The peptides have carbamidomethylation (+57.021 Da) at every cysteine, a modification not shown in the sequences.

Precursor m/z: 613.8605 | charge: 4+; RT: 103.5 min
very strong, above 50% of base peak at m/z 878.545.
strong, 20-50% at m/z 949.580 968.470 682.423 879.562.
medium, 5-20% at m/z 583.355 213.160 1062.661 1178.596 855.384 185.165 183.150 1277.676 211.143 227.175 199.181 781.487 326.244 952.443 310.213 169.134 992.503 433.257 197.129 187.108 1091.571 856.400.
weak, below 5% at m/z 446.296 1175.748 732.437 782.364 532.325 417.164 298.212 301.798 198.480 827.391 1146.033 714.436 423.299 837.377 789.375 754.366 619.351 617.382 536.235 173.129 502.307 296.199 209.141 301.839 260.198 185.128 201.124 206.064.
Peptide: SVDDFKYLPIVLLAPVVHVSLK
Reliability: 99%
Competing matches: nothing close
Modifications: none | Elemental formula: C118H190N26O30 | Monoisotopic mass: 2451.4141 Da | Matched intensity: 82% | Measured neutral mass: 2451.413 Da | Order not shown by the fragments: S1-V2, F5-Y7, P9-I10, V19-S20, L21-K22
Marked peaks:
m/z 260.198: y2
m/z 446.296: y4
m/z 583.355: y5
m/z 682.423: y6
m/z 781.487: y7
m/z 878.545: y8
m/z 949.580: y9
m/z 1062.661: y10
m/z 1175.748: y11
m/z 187.108: b2
m/z 417.164: b4
m/z 855.384: b7
m/z 968.470: b8
m/z 1178.596: b10
m/z 1277.676: b11
m/z 837.377: b7-H2O
m/z 827.391: a7
m/z 169.134: int. PV-CO
m/z 173.129: int. SL-CO
m/z 183.150: int. LP-CO
m/z 185.128: int. LA
m/z 185.165: int. IV-CO
m/z 197.129: int. PV
m/z 199.181: int. LL-CO
m/z 201.124: int. SL
m/z 211.143: int. LP
m/z 213.160: int. IV
m/z 227.175: int. LL
m/z 296.199: int. PVV
m/z 298.212: int. LLA
m/z 310.213: int. PIV
m/z 326.244: int. IVL
m/z 433.257: int. PVVH
m/z 532.325: int. PVVHV
m/z 619.351: int. PVVHVS

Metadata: The sample originates from Sordaria macrospora. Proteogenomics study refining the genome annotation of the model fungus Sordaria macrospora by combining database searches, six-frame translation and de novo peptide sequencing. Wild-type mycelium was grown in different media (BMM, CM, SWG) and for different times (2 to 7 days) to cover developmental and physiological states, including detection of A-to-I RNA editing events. Experimental condition: strain: R19027 (wild type); genotype: wild type; genome: PRJNA391581; material: mycelium; time: 7 days; medium: BMM liquid medium; method: trypsin digestion, pH 8. The peptides result from digestion with trypsin.